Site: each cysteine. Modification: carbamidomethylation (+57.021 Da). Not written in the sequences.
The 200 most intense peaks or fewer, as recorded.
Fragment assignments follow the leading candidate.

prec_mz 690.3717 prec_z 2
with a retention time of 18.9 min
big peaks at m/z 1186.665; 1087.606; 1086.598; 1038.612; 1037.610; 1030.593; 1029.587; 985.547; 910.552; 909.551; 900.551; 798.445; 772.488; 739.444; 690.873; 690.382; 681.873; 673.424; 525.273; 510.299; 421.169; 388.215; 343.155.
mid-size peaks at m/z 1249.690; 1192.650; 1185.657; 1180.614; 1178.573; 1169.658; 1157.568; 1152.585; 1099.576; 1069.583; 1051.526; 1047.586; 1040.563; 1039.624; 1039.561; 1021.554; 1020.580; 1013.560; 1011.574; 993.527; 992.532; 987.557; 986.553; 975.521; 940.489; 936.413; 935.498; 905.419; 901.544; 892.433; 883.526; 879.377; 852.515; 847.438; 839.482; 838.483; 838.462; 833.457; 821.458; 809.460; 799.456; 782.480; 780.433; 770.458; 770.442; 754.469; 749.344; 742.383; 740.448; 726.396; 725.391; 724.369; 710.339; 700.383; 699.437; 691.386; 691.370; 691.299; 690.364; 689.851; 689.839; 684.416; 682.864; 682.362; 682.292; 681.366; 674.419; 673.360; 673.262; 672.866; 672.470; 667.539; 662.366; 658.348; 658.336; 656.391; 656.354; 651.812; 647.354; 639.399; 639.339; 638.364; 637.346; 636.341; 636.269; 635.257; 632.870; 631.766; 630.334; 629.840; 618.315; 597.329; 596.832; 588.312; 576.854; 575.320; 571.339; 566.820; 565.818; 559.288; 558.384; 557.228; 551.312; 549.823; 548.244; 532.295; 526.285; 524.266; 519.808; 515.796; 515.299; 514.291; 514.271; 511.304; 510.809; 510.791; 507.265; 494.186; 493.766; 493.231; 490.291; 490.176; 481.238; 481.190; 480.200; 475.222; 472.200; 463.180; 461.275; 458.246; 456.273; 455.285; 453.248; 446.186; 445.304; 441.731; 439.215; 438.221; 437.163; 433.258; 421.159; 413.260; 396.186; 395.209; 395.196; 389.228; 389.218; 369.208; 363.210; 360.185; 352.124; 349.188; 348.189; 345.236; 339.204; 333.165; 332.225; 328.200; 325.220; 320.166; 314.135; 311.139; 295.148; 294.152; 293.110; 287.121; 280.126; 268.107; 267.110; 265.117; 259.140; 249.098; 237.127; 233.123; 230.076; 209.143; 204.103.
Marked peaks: 294.152 -> b3 | 348.189 -> VTF internal | 388.215 -> y4 | 389.218 -> y4 iso1 | 395.209 -> b4 | 461.275 -> VTFL internal | 507.265 -> y5-H2O | 524.266 -> b5-H2O | 525.273 -> y5 | 637.346 -> b6-H2O | 638.364 -> y6 | 681.366 -> prec-H2O++ | 681.873 -> prec-NH3++ | 724.369 -> b7-H2O | 725.391 -> y7 | 726.396 -> y7 iso1 | 742.383 -> b7 | 821.458 -> y8-NH3 | 838.483 -> y8 | 839.482 -> y8 iso1 | 985.547 -> y9 | 986.553 -> y9 iso1 | 987.557 -> y9 iso2 | 992.532 -> b9 | 993.527 -> b9 iso1 | 1069.583 -> y10-NH3 | 1086.598 -> y10 | 1087.606 -> y10 iso1 | 1185.657 -> y11 | 1186.665 -> y11 iso1
Interpretation: GHVTFLSIHPSGK - 0.99
Molecular formula: C63H98N18O17; Precursor error: -5.0 ppm; Bond coverage: 8 of 12; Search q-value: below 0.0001; Source protein: p21-activated protein kinase-interacting protein 1 (Pak1ip1, Q9DCE5); Neutral mass: 1378.729 Da; Residues whose order the peaks leave open: G1-H2, P10-K13

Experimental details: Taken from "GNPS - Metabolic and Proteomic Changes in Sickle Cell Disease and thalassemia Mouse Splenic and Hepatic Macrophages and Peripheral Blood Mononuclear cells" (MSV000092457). Taxonomy: Mus musculus. The study asks how macrophage metabolism and proteome are reprogrammed in two mouse models of beta-globin disorders: Berkeley sickle cell mice (Berk-ss) and beta-thalassemia mice (Hbbth3/+). Both are compared with background C57BL6/J mice. Spleen macrophages, liver macrophages and peripheral blood mononuclear cells were profiled by metabolomics and proteomics. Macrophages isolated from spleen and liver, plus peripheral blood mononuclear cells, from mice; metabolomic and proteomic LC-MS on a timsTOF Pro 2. Conditions of this sample: material: spleen macrophages; health: beta-thalassemia; genotype: Hbbth3/+ (heterozygous beta1/beta2 globin deletion). Enzyme: trypsin. Analysis was carried out on timsTOF Pro 2.